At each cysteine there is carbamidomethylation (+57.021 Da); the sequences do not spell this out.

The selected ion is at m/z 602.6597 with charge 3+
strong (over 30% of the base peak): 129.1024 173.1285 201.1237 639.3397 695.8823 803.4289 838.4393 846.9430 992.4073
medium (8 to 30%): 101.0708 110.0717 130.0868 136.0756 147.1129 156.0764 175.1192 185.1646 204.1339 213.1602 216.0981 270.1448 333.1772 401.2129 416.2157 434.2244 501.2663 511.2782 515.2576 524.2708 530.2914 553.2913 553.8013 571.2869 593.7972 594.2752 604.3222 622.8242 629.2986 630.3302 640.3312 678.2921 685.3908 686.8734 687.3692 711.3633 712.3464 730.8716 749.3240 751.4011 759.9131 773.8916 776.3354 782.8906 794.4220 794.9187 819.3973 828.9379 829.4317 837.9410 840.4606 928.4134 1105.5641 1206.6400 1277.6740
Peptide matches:
1) ISSQLATHQRIHTGEK (99%)
Chemical formula: C76H128N26O25
Calculated monoisotopic mass: 1804.9544 Da
Intensity explained: 65%
Neutral mass: 1804.957 Da
Stretches of unproven order: R10-I11, G14-E15
Ion assignments: immonium Q (101.0708), immonium H (110.0717), y1-H2O+ (129.1024), y1-NH3+ (130.0868), y1+ (147.1129), a2+ (173.1285), b2+ (201.1237), internal SQ (216.0981), b3-H2O+ (270.1448), y3+ (333.1772), b4+ (416.2157), y4+ (434.2244), y9++ (553.2913), y5+ (571.2869), y11-H2O++ (630.3302), y11++ (639.3397), b12++ (686.8734), y12-NH3++ (687.3692), y12++ (695.8823), y13-NH3++ (751.4011), y13++ (759.9131), y14-H2O++ (794.4220), y14-NH3++ (794.9187), y14++ (803.4289), y15-H2O++ (837.9410), b8+ (838.4393), y7+ (840.4606), y15++ (846.9430), y10+ (1206.6400), y11+ (1277.6740)

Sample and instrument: Sample conditions: run type: standard. Tandem mass spectra were obtained by HCD. No biological sample was used; the peptides were synthesised.